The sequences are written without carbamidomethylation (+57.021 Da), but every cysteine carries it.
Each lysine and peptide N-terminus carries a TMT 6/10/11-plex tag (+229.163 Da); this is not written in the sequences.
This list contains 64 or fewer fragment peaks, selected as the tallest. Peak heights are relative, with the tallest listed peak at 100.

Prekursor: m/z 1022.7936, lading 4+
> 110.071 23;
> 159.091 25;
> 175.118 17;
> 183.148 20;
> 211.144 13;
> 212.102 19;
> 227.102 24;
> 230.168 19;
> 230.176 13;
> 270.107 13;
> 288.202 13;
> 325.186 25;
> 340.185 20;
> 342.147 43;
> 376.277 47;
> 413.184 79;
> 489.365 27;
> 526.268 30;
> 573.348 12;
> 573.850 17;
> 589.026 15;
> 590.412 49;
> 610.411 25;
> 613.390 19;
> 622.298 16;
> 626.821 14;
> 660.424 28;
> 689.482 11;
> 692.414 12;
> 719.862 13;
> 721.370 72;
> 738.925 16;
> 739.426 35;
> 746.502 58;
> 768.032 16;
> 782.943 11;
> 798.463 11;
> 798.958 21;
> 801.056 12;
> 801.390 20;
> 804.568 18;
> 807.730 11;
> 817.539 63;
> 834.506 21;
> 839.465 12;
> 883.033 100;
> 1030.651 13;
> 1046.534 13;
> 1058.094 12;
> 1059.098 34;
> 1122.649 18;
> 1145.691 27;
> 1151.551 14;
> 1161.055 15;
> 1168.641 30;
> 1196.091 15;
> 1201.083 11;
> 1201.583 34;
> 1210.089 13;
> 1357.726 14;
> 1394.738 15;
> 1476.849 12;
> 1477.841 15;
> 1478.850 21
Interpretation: LGVNPTSCHGWVLGEHGDSSVPIWSGVNVAGVTLK
Posterior probability: 0.90
Next best: none
Molecular formula: C177[13C]8H289N47[15N]2O53S
Cleavages seen: 12 of 34
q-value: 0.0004
Residues whose order the peaks leave open: L1-N4, P5-G10, V12-H16, G17-V21, P22-V27, N28-V29
Ions assigned: imm(H) (110.071), imm(W) (159.091), y1 (376.277), y2 (489.365), y3 (590.412), b4 (613.390), b10++ (626.821), y4 (689.482), b11++ (719.862), y5 (746.502), y6 (817.539), y8 (1030.651), y19++ (1058.094), b20-H2O++ (1151.551), b21-H2O++ (1201.083), b21-NH3++ (1201.583), b21++ (1210.089)

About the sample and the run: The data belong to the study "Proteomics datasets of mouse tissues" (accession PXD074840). The material is from Mus musculus. The peptides come from proteins digested with trypsin. Note that the data were acquired on Orbitrap Exploris 240 with HCD fragmentation.